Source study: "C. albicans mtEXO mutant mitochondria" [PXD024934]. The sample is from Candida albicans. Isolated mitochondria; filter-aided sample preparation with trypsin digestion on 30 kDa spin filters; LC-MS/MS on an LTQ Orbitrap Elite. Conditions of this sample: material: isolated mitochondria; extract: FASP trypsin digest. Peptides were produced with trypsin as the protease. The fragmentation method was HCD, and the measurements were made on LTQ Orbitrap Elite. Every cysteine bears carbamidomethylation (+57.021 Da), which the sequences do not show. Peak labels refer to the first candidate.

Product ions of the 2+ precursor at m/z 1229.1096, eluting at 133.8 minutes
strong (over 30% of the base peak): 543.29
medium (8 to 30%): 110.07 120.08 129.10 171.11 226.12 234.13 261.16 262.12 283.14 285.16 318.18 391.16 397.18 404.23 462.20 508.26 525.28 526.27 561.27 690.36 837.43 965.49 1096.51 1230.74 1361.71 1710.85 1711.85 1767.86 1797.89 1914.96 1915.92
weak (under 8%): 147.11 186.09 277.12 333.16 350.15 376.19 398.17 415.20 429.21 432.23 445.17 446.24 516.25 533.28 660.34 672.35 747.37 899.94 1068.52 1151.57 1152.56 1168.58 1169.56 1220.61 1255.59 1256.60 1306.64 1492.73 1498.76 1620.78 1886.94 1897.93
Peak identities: 147.11 y1 | 261.16 y2 | 318.18 y3 | 446.24 y4 | 543.29 y5 | 690.36 y6 | 837.43 y7 | 965.49 y8 | 1151.57 y9 | 1361.71 y11 | 1498.76 y12 | 1710.85 y14 | 1797.89 y15 | 171.11 b2 | 285.16 b3 | 432.23 b4 | 561.27 b5 | 660.34 b6 | 747.37 b7 | 1096.51 b10 | 1306.64 b12 | 1492.73 b13 | 1620.78 b14 | 1767.86 b15 | 129.10 y1-H2O | 429.21 y4-NH3 | 526.27 y5-NH3 | 415.20 b4-NH3 | 404.23 a4 | 1068.52 a10 | 1220.61 precursor-NH3(2+) | 186.09 int. AN | 226.12 int. PQ | 234.13 int. NF-CO | 262.12 int. NF | 277.12 int. FE | 283.14 int. PQG | 333.16 int. ANF | 350.15 int. PDH | 376.19 int. FEV | 391.16 int. NFE | 397.18 int. PQGN | 462.20 int. ANFE | 525.28 int. PLWQ | 672.35 int. PLWQF | 110.07 imm H | 120.08 imm F | 1711.85 y14 isotope
Top candidate: VANFEVSPDHPLWQFFPQGNK - 99%
PTMs: none
Formula: C116H161N29O31
Precursor error: +5.4 ppm
Matched intensity: 83%
Bond coverage: 17 of 20
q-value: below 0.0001
Source protein: Large ribosomal subunit protein uL29m (MRPL4, Q59RP7)
Organism: Candida albicans
Neutral mass: 2456.205 Da
Residues the ladder does not order: V1-A2, P8-D9, P11-L12